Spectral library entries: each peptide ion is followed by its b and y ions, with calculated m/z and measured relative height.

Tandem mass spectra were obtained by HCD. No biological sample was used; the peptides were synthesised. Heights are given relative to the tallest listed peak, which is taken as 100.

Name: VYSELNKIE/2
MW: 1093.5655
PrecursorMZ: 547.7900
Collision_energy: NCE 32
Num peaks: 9
148.060 29 y1
261.145 10 y2
263.139 61 b2
389.239 28 y3
503.282 32 y4
616.366 29 y5
745.409 17 y6
832.441 100 y7
995.504 19 y8

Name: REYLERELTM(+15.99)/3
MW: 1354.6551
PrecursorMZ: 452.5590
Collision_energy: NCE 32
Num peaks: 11
166.053 77 y1
267.101 11 y2
286.151 17 b2
424.225 31 b6^2
449.214 31 b3
488.746 100 b7^2
545.288 45 b8^2
562.298 13 b4
595.812 27 b9^2
665.329 3 y5
691.341 15 b5

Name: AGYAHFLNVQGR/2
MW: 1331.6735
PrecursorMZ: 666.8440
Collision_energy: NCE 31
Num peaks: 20
175.119 15 y1
232.140 13 y2
292.129 31 b3
360.199 8 y3
363.166 7 b4
459.267 9 y4
485.764 68 y8^2
500.225 27 b5
521.283 23 y9^2
573.310 26 y5
602.815 8 y10^2
631.325 12 y11^2
647.294 25 b6
686.394 64 y6
760.378 10 b7
833.463 100 y7
874.421 6 b8
970.522 47 y8
973.489 4 b9
1041.559 13 y9

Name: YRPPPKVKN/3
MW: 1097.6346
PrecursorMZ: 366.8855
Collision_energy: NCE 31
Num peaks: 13
133.061 13 y1
257.642 14 b4^2
261.156 22 y2
320.172 97 b2
341.716 4 y6^2
360.224 26 y3
390.242 8 y7^2
417.224 100 b3
483.798 6 b8^2
488.319 23 y4
585.372 25 y5
739.425 12 b6
838.493 6 b7

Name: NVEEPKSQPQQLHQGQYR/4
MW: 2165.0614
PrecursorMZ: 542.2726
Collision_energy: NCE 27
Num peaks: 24
175.119 2 y1
214.119 19 b2
343.161 2 b3
394.694 5 y6^2
418.883 8 y10^3
451.236 2 y7^2
515.265 4 y8^2
523.262 7 y4
533.278 3 y13^3
565.629 78 y14^3
579.294 1 y9^2
608.643 7 y15^3
610.303 1 b16^3
627.821 32 y10^2
651.321 8 y5
651.657 100 y16^3
684.680 9 y17^3
691.850 1 y11^2
735.366 13 y12^2
788.380 6 y6
799.413 3 y13^2
847.940 10 y14^2
901.464 2 y7
1029.522 1 y8

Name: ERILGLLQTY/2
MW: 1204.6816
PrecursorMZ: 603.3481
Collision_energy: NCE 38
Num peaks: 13
182.081 52 y1
283.129 43 y2
286.151 7 b2
341.716 1 b6^2
398.258 2 b7^2
399.235 4 b3
411.187 1 y3
512.319 8 b4
569.341 25 b5
682.425 100 b6
795.509 65 b7
923.567 47 b8
1024.615 3 b9

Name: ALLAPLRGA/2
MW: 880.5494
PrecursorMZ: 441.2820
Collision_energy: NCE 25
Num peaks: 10
185.128 50 b2
257.161 32 y5^2
292.679 3 y6^2
298.213 38 b3
349.221 5 y7^2
369.250 11 b4
416.262 2 y4
513.314 100 y5
584.352 66 y6
697.436 75 y7

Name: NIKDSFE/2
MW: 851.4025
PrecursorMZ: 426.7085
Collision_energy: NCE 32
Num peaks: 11
148.060 100 y1
228.134 11 b2
295.129 13 y2
313.145 9 y5^2
356.229 1 b3
382.161 2 y3
471.256 7 b4
558.288 20 b5
625.283 57 y5
705.357 4 b6
738.367 6 y6

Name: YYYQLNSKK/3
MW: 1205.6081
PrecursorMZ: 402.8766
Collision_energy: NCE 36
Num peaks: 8
147.113 67 y1
275.208 33 y2
327.134 83 b2
362.240 83 y3
476.283 67 y4
589.367 100 y5
717.425 50 y6
880.489 17 y7

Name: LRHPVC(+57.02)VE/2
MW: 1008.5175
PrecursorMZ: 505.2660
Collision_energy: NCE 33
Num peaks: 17
148.060 23 y1
247.129 21 y2
252.656 3 b4^2
270.192 21 b2
302.190 29 b5^2
382.205 100 b6^2
407.159 15 y3
407.251 50 b3
431.739 13 b7^2
504.304 6 b4
506.228 2 y4
603.281 7 y5
603.373 78 b5
740.340 3 y6
763.403 36 b6
862.472 5 b7
896.441 2 y7